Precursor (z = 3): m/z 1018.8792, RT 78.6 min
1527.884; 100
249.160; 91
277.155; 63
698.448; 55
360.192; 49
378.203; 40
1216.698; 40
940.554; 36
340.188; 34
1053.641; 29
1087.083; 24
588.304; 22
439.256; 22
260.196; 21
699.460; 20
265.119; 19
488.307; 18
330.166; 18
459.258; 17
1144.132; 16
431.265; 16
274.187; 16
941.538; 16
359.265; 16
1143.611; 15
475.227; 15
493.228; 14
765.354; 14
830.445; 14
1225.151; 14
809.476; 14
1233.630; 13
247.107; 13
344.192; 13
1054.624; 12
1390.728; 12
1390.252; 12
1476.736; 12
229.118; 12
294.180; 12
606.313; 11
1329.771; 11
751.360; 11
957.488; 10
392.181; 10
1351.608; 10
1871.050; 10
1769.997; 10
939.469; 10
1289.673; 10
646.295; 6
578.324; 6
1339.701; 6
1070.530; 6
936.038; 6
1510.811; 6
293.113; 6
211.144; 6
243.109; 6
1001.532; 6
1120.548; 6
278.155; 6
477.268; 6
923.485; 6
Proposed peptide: LYTVEYLGNMTGGKPTLYINQPIEVLK - 99%
Monoisotopic mass: 3053.6147 Da
Cleavages seen: 18 of 26
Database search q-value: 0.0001
Source protein: Bleomycin hydrolase (DPMN_015176, A0A9D4ND52)
Taxon: Dreissena polymorpha
Neutral mass: 3053.616 Da
Stretches of unproven order: L1-Y2, N9-M10, G12-K14, P15-T16, N20-Q21, P22-I23, L26-K27
Labelled peaks:
mz,ion
260.196,y2
359.265,y3
488.307,y4
698.448,y6
940.554,y8
1053.641,y9
1216.698,y10
1329.771,y11
1527.884,y13
1769.997,y16
1871.050,y17
936.038,y17^2
1087.083,y20^2
1143.611,y21^2
1225.151,y22^2
1289.673,y23^2
277.155,b2
378.203,b3
477.268,b4
606.313,b5
939.469,b8
809.476,y7-NH3
360.192,b3-H2O
459.258,b4-H2O
588.304,b5-H2O
751.360,b6-H2O
1339.701,b24-H2O^2
249.160,a2
211.144,int(PI)
229.118,int(VE)
243.109,int(NQ)
247.107,int(YT-H2O)
265.119,int(YT)
293.113,int(EY)
330.166,int(TVE)
340.188,int(PIE)
344.192,int(TGGK)
392.181,int(VEY)
439.256,int(PIEV)
493.228,int(YTVE)

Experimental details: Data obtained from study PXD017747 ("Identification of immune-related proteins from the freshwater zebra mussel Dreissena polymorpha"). Sample species: Dreissena polymorpha. The study looks for immune proteins of the zebra mussel Dreissena polymorpha by exposing pooled hemolymph ex vivo for 4 h to the protozoan Cryptosporidium parvum or to RNA poly I:C (a virus mimic), against unexposed controls. Hemocytes and plasma were analysed separately by label-free shotgun proteomics, with five replicates per condition and compartment. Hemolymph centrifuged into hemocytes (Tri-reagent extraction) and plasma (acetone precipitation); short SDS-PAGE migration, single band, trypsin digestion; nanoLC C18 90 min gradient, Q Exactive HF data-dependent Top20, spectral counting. Proteins were proteolysed with trypsin. Analysis was carried out on Q Exactive HF.